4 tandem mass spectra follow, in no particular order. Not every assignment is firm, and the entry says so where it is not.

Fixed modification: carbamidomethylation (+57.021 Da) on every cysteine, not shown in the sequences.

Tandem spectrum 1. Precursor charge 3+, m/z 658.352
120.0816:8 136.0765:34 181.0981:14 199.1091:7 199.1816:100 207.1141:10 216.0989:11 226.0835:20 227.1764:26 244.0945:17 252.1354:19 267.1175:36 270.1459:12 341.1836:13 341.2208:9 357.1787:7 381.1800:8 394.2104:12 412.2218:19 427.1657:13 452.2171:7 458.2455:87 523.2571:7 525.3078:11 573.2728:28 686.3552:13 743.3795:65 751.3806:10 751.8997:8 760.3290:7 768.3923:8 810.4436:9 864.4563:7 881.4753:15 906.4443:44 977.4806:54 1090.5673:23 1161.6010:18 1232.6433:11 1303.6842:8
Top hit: IINEPTAAAIAYGLDRRGA via the M+1 peak
Certainty: 75%
Other candidates: IIN(deam)EPTAAAIAYGLDRRGA (prob. 15%)
Either deamidation, or the instrument picked a heavier isotope.
Observed mass: 1972.034 Da (M+1 peak)
Assignments for the leading candidate:
120.0816 8 unknown
136.0765 34 Imm-Y
181.0981 14 unknown
199.1091 7 unknown
199.1816 100 a(2)
207.1141 10 unknown
216.0989 11 unknown
226.0835 20 unknown
227.1764 26 b(2)
244.0945 17 unknown
252.1354 19 int. PTA-H2O
267.1175 36 unknown
270.1459 12 int. PTA
341.1836 13 int. PTAA
341.2208 9 b(3)
357.1787 7 int. INE
381.1800 8 unknown
394.2104 12 unknown
412.2218 19 int. PTAAA
427.1657 13 unknown
452.2171 7 unknown
458.2455 87 unknown
523.2571 7 unknown
525.3078 11 int. PTAAAI
573.2728 28 unknown
686.3552 13 unknown
743.3795 65 unknown
751.3806 10 unknown
751.8997 8 y(15)^2+
760.3290 7 unknown
768.3923 8 unknown
810.4436 9 b(8)
864.4563 7 b(9)-NH3
881.4753 15 b(9)
906.4443 44 unknown
977.4806 54 unknown
1090.5673 23 unknown
1161.6010 18 unknown
1232.6433 11 unknown
1303.6842 8 unknown

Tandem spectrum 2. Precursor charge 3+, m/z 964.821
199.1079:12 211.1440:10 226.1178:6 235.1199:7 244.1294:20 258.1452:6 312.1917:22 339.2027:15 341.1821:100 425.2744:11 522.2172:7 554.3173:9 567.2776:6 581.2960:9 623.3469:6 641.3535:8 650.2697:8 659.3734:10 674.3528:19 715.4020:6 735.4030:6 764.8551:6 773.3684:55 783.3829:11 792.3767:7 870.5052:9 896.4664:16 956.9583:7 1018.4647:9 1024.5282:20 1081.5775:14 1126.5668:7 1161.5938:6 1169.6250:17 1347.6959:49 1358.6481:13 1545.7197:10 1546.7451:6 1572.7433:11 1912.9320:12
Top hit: TPILESPLQ(deam)PSELQPHYVASHPEPPAG
Certainty: 50%
Other candidates: TPILESPLQPSELQPHYVASHPEPPAG via the M+1 peak (prob. 35%)
Observed mass: 2891.441 Da
Assignments for the leading candidate:
199.1079 12 b(2)
211.1440 10 int. PI
226.1178 6 y(3)-H2O
235.1199 7 int. PH
244.1294 20 y(3)
258.1452 6 int. VAS
312.1917 22 b(3)
339.2027 15 int. LQP
341.1821 100 y(4)
425.2744 11 b(4)
522.2172 7 unknown
554.3173 9 b(5)
567.2776 6 y(6)
581.2960 9 unknown
623.3469 6 b(6)-H2O
641.3535 8 b(6)
650.2697 8 unknown
659.3734 10 unknown
674.3528 19 unknown
715.4020 6 unknown
735.4030 6 unknown
764.8551 6 unknown
773.3684 55 y(8)-H2O
783.3829 11 unknown
792.3767 7 unknown
870.5052 9 unknown
896.4664 16 unknown
956.9583 7 y(18)^2+
1018.4647 9 unknown
1024.5282 20 unknown
1081.5775 14 unknown
1126.5668 7 y(21)^2+
1161.5938 6 unknown
1169.6250 17 unknown
1347.6959 49 y(25)^2+
1358.6481 13 y(13)
1545.7197 10 unknown
1546.7451 6 unknown
1572.7433 11 unknown
1912.9320 12 y(18)

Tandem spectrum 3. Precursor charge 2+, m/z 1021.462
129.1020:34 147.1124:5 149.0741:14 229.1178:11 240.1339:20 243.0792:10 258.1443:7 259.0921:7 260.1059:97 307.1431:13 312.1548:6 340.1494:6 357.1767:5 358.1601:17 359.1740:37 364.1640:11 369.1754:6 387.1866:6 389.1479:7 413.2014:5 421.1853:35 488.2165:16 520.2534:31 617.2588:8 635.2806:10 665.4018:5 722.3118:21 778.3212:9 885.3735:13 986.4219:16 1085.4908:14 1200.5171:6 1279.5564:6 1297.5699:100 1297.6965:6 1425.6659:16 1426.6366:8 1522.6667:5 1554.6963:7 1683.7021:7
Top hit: MQVEEKPDVTYSDVGGCK
Certainty: 99%
Observed mass: 2040.909 Da
Assignments:
129.1020 34 y(1)-H2O
147.1124 5 y(1)
149.0741 14 unknown
229.1178 11 int. VE
240.1339 20 int. EK-H2O
243.0792 10 b(2)-NH3
258.1443 7 int. EK
259.0921 7 int. EE
260.1059 97 b(2)
307.1431 13 y(2)
312.1548 6 int. PDV
340.1494 6 int. VEE-H2O
357.1767 5 int. QVE
358.1601 17 int. VEE
359.1740 37 b(3)
364.1640 11 y(3)
369.1754 6 int. EEK-H2O
387.1866 6 int. EEK
389.1479 7 unknown
413.2014 5 int. PDVT
421.1853 35 y(4)
488.2165 16 b(4)
520.2534 31 y(5)
617.2588 8 b(5)
635.2806 10 y(6)
665.4018 5 unknown
722.3118 21 y(7)
778.3212 9 unknown
885.3735 13 y(8)
986.4219 16 y(9)
1085.4908 14 y(10)
1200.5171 6 y(11)
1279.5564 6 y(12)-H2O
1297.5699 100 y(12)
1297.6965 6 unknown
1425.6659 16 y(13)
1426.6366 8 unknown
1522.6667 5 b(13)
1554.6963 7 y(14)
1683.7021 7 unknown

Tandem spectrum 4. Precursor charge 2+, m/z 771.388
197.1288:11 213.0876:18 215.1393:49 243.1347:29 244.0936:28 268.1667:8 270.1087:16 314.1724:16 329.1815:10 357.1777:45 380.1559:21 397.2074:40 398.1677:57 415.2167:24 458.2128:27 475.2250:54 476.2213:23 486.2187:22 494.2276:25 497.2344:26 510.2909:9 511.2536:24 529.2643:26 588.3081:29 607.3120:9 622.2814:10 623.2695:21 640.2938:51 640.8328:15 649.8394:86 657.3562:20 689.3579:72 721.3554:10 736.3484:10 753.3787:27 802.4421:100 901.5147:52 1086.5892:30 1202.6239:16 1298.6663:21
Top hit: ELPDGQVITIGNER via the M+1 peak
Certainty: 90%
Observed mass: 1540.761 Da (M+1 peak)
Assignments:
197.1288 11 unknown
213.0876 18 int. PD
215.1393 49 a(2)
243.1347 29 b(2)
244.0936 28 int. NE
268.1667 8 unknown
270.1087 16 int. PDG
314.1724 16 unknown
329.1815 10 unknown
357.1777 45 unknown
380.1559 21 unknown
397.2074 40 unknown
398.1677 57 int. PDGQ
415.2167 24 unknown
458.2128 27 unknown
475.2250 54 y(4)
476.2213 23 unknown
486.2187 22 unknown
494.2276 25 b(5)-H2O
497.2344 26 int. PDGQV
510.2909 9 unknown
511.2536 24 unknown
529.2643 26 unknown
588.3081 29 y(5)
607.3120 9 unknown
622.2814 10 b(6)-H2O
623.2695 21 b(6)-NH3
640.2938 51 b(6)
640.8328 15 y(12)-H2O^2+
649.8394 86 y(12)^2+
657.3562 20 unknown
689.3579 72 y(6)
721.3554 10 b(7)-H2O
736.3484 10 unknown
753.3787 27 unknown
802.4421 100 y(7)
901.5147 52 y(8)
1086.5892 30 y(10)
1202.6239 16 unknown
1298.6663 21 y(12)

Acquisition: Taxonomy: Homo sapiens. For these spectra the fragmentation method was HCD.